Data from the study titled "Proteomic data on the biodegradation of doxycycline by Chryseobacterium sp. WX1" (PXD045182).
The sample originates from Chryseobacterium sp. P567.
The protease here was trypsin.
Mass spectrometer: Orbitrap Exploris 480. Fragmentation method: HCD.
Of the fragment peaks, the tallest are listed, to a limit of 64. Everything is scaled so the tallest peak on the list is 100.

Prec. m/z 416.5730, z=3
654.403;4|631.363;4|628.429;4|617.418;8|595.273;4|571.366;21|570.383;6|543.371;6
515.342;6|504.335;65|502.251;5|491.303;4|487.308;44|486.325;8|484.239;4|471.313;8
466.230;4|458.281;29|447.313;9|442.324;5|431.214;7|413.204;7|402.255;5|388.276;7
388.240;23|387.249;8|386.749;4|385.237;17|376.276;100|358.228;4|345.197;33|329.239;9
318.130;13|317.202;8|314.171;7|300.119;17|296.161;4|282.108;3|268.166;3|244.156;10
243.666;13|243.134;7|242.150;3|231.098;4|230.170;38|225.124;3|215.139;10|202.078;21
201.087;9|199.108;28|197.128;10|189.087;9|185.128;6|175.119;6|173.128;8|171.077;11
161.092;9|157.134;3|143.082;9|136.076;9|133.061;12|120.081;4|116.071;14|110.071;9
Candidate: STELAEIQK[TMT6plex] - almost certain, 99%
Modified residues: a TMT 6/10/11-plex tag on K9 | Error: -0.0 ppm | Share of listed intensity explained: 46%
Assignments:
  376.28 y(1)
  504.34 y(2)
  487.31 y(2)-NH3
  230.17 intact tag
  300.12 b(3)-H2O
  318.13 b(3)
  171.08 b(2)-H2O
  244.16 y(2)-NH3(2+)
  189.09 b(2)
  161.09 a(2)
  617.42 y(3)
  486.33 y(2)-H2O
  314.17 int. ELA
  413.20 b(4)-H2O
  431.21 b(4)
  502.25 b(5)
  484.24 b(5)-H2O
  296.16 int. ELA-H2O